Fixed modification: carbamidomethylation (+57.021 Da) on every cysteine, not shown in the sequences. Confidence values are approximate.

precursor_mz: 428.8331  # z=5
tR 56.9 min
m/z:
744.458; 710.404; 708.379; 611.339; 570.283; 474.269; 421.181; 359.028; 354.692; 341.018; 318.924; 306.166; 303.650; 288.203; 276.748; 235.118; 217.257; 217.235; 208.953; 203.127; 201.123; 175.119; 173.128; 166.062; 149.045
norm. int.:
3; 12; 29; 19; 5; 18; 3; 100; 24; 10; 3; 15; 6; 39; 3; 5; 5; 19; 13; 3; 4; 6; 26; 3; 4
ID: ITVNKKDVEEYIPHADLR 90%
Monoisotopic mass: 2139.1324 Da | Error: -1.5 ppm | Matched intensity: 36% | Bond coverage: 5 of 17 | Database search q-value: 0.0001 | Precursor neutral mass: 2139.129 Da
Peak annotations: 175.119 is y1; 288.203 is y2; 474.269 is y4; 306.166 is y5++; 708.379 is y6; 354.692 is y6++; 421.181 is internal PHAD

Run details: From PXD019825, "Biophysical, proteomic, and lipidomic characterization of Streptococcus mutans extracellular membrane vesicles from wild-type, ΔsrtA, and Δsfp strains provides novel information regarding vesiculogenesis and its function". The sample derives from Streptococcus mutans serotype C. Experimental condition: material: cytoplasmic membrane; medium: Terleckyj defined medium; genotype: sfp deletion. Proteins were proteolysed with trypsin. The mass spectrometer used for acquisition was Q Exactive HF.